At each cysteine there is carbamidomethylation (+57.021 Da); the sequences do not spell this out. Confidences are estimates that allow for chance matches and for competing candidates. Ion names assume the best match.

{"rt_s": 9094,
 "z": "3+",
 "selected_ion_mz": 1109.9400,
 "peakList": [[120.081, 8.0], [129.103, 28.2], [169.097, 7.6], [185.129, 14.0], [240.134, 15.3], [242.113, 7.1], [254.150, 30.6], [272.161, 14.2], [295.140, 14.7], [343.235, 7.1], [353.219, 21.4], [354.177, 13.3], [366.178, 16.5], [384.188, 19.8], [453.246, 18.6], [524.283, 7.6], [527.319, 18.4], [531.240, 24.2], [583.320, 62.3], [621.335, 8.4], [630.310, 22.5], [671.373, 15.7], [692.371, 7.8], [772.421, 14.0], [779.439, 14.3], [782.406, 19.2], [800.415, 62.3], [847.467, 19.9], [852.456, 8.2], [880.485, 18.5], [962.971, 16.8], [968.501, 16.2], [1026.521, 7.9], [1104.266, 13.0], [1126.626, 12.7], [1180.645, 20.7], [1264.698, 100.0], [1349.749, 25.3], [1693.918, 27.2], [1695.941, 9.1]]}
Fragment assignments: 583.320 y6, 779.439 y8, 880.485 y9, 1126.626 y11, 1693.918 y16, 847.467 y16++, 1180.645 y23++, 1264.698 y25++, 1349.749 y27++, 531.240 b5, 630.310 b6, 800.415 b8, 968.501 b10, 129.103 y1-H2O, 384.188 b4-H2O, 782.406 b8-H2O, 772.421 a8, 1104.266 p-NH3+++, 169.097 internal-PA, 254.150 internal-VPG, 272.161 internal-VAT, 354.177 internal-APNA, 453.246 internal-PNAVA, 120.081 F immonium
What it could be:
1. (+42.01)-SGSKEVGIPAPNAVATLPDNIKFVTPVPGPQGK - highly likely, 90%
Modifications: acetylation on the N-terminus | Error: +3.2 ppm | Share of listed intensity explained: 76% | Protein match: Zinc finger protein 609 (ZNF609, O15014) | Location: 52-84 | Protein's organism: Homo sapiens | Neutral mass: 3326.798 Da | Order taken from the database: S1-E5, G7-I8, P9-A10, P11-L17, P18-K22, F23-V24, P26-V27, P28-K33

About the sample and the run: Sample: Homo sapiens. The sample: strain: K562; material: cytoplasmic fraction; extract: total protein; method: nanoLC-MS/MS Q Exactive Plus, data-dependent. For these spectra the fragmentation method was HCD.